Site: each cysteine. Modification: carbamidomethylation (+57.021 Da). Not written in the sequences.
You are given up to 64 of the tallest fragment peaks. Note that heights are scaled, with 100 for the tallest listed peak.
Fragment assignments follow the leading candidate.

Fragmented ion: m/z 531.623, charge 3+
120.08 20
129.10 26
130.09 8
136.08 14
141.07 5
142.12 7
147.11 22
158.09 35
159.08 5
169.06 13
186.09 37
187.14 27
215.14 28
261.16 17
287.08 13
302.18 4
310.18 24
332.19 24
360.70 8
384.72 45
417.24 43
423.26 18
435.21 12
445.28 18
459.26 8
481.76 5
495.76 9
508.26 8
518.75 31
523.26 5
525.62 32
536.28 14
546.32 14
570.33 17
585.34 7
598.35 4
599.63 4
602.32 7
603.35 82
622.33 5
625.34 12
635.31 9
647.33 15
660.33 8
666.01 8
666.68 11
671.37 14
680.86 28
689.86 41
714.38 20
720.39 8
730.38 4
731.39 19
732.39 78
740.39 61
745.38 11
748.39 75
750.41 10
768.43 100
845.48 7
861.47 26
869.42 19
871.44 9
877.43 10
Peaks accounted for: 147.11 y(1), 261.16 y(2), 332.19 y(3), 445.28 y(4), 546.32 y(5), 603.35 y(6), 302.18 y(6)²⁺, 732.39 y(7), 625.34 y(11)²⁺, 689.86 y(12)²⁺, 740.39 y(13)²⁺, 215.14 b(2), 748.39 b(6), 861.47 b(7), 495.76 b(8)²⁺, 129.10 y(1)-H2O, 130.09 y(1)-NH3, 585.34 y(6)-H2O, 714.38 y(7)-H2O, 680.86 y(12)-H2O²⁺, 731.39 y(13)-H2O²⁺, 730.38 b(6)-H2O, 622.33 b(11)-H2O²⁺, 187.14 a(2), 720.39 a(6), 525.62 prec-H2O³⁺, 141.07 internal GT-H2O, 158.09 internal AN-CO, 159.08 internal GT, 186.09 internal AN, 120.08 imm. F
Hits:
  LTEKEFIEGTLANK - near certain
Cleavages seen: 11 of 13
Species: Homo sapiens
Stretches of unproven order: K4-F6

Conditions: Organism of origin: Homo sapiens. Digestion: trypsin. Precursors were fragmented using HCD.